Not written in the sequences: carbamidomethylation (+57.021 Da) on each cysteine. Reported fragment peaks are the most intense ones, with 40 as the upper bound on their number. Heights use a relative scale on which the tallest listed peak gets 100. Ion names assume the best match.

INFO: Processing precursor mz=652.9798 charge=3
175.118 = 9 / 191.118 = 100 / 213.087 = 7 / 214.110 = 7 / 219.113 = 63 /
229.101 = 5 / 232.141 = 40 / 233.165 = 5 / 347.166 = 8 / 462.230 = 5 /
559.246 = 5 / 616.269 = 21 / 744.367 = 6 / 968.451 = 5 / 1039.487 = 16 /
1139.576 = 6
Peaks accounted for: 191.118 a2 | 219.113 b2 | 232.141 y2 | 616.269 y6 | 1039.487 y10 | 175.118 y1 | 347.166 y3 | 213.087 internal PD | 744.367 y7 | 968.451 y9 | 229.101 internal PM | 559.246 y5
Assignment: AFLGDSPMVASHKGPDDGR, probability 0.99
PTMs: none; Precursor mass error: +0.8 ppm; Matched intensity: 93%; Bond coverage: 9 of 18; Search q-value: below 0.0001; Protein: Histidine ammonia-lyase (hutH, A0AAJ6ANP9); Precursor neutral mass: 1955.918 Da; Order not shown by the fragments: A1-F2, L3-V9, S11-H12, P15-D16

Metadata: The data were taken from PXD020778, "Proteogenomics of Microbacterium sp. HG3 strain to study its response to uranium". The material is from Microbacterium sp. Experimental condition: strain: HG3. Enzymatic digestion was performed using trypsin. Spectra from Q Exactive HF.